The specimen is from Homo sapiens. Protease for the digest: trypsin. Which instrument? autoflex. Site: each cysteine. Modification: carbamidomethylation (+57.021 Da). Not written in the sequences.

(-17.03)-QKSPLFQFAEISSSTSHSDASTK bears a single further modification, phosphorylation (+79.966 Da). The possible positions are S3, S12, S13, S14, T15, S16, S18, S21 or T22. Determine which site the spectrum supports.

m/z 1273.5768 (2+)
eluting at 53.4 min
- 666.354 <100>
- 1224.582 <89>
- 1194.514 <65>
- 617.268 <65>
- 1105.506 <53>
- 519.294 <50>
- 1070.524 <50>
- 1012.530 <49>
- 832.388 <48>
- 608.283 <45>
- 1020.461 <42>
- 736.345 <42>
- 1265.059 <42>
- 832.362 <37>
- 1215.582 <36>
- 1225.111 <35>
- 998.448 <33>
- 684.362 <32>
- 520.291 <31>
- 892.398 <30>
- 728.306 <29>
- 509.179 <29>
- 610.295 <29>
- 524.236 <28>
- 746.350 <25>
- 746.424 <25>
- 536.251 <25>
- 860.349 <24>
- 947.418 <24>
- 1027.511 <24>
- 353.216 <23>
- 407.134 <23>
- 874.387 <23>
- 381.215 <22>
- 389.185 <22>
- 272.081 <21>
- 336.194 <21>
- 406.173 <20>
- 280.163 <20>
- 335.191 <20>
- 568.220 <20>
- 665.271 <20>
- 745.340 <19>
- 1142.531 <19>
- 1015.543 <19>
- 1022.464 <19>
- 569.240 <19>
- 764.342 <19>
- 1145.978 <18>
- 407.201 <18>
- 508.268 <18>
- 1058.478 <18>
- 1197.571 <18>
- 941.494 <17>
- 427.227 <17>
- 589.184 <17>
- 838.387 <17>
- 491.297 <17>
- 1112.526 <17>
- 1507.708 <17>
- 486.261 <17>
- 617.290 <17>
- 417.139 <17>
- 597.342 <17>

It sits on S3: (-17.03)-QKS(+79.97)PLFQFAEISSSTSHSDASTK. Agreement with b5 at 617.268, y20^2 at 1070.524 and y12 at 1194.514 is found for S3 but not for S12. The site that agrees with b5 at 617.268, y20^2 at 1070.524 and y12 at 1194.514 is S3 and not S13. S3 fits b5 at 617.268, y20^2 at 1070.524 and y12 at 1194.514; the alternative, S14, fails to.

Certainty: 0.99
Fragment annotation:
- y3, 335.191
- b3, 407.134
- b5-H3PO4, 519.294
- y6, 608.283
- b5, 617.268
- b6-H3PO4, 666.354
- a6, 736.345
- y7, 745.340
- b6, 764.342
- y8, 832.388
- b7-H2O, 874.387
- b7, 892.398
- b8-H3PO4, 941.494
- b9-H3PO4, 1012.530
- y10, 1020.461
- y20^2, 1070.524
- y12, 1194.514
- parent-H3PO4^2, 1224.582
- parent-NH3^2, 1265.059
- y15, 1507.708